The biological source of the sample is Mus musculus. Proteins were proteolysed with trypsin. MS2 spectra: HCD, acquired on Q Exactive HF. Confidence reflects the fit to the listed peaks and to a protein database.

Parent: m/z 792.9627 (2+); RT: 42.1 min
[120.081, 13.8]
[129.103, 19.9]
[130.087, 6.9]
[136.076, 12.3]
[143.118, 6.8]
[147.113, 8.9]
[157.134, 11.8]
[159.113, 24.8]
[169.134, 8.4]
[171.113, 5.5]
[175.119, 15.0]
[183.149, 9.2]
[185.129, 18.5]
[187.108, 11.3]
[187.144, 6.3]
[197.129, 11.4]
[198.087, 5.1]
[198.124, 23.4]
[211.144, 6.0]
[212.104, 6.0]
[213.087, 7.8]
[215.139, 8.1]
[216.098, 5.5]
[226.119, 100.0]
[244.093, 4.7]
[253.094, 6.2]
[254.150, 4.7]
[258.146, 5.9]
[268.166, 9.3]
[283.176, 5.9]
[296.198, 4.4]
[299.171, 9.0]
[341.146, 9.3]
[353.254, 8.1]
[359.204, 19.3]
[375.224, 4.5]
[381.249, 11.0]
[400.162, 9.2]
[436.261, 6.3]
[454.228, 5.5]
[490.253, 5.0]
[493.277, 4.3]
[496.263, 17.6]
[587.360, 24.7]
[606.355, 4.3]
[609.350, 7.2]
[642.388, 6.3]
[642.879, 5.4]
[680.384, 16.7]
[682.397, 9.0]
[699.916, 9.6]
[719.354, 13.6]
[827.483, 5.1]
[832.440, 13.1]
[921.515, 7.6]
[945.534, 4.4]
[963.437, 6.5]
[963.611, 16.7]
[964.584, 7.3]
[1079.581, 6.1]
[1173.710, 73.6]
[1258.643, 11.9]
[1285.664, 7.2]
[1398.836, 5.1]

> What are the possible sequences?
SVPQPLGIIAIHPSR
Estimated confidence: confident, 99%
Alternative assignments: none in contention

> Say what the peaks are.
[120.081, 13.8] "?"
[129.103, 19.9] "?"
[130.087, 6.9] "?"
[136.076, 12.3] "?"
[143.118, 6.8] "?"
[147.113, 8.9] "?"
[157.134, 11.8] "?"
[159.113, 24.8] "a2"
[169.134, 8.4] "?"
[171.113, 5.5] "?"
[175.119, 15.0] "y1"
[183.149, 9.2] "?"
[185.129, 18.5] "?"
[187.108, 11.3] "b2"
[187.144, 6.3] "?"
[197.129, 11.4] "?"
[198.087, 5.1] "?"
[198.124, 23.4] "?"
[211.144, 6.0] "?"
[212.104, 6.0] "?"
[213.087, 7.8] "?"
[215.139, 8.1] "?"
[216.098, 5.5] "?"
[226.119, 100.0] "?"
[244.093, 4.7] "?"
[253.094, 6.2] "?"
[254.150, 4.7] "?"
[258.146, 5.9] "?"
[268.166, 9.3] "PLG internal"
[283.176, 5.9] "?"
[296.198, 4.4] "?"
[299.171, 9.0] "?"
[341.146, 9.3] "?"
[353.254, 8.1] "?"
[359.204, 19.3] "y3"
[375.224, 4.5] "?"
[381.249, 11.0] "PLGI internal"
[400.162, 9.2] "?"
[436.261, 6.3] "?"
[454.228, 5.5] "?"
[490.253, 5.0] "?"
[493.277, 4.3] "PQPLG internal"
[496.263, 17.6] "y4"
[587.360, 24.7] "y11^2+"
[606.355, 4.3] "?"
[609.350, 7.2] "y5"
[642.388, 6.3] "y12-H2O^2+"
[642.879, 5.4] "y12-NH3^2+"
[680.384, 16.7] "y6"
[682.397, 9.0] "?"
[699.916, 9.6] "y13^2+"
[719.354, 13.6] "?"
[827.483, 5.1] "?"
[832.440, 13.1] "?"
[921.515, 7.6] "?"
[945.534, 4.4] "?"
[963.437, 6.5] "?"
[963.611, 16.7] "?"
[964.584, 7.3] "?"
[1079.581, 6.1] "?"
[1173.710, 73.6] "y11"
[1258.643, 11.9] "?"
[1285.664, 7.2] "?"
[1398.836, 5.1] "?"

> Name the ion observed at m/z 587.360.
m/z 587.360 corresponds to y11^2+, i.e. the last 11 residues (PLGIIAIHPSR), charge 2+.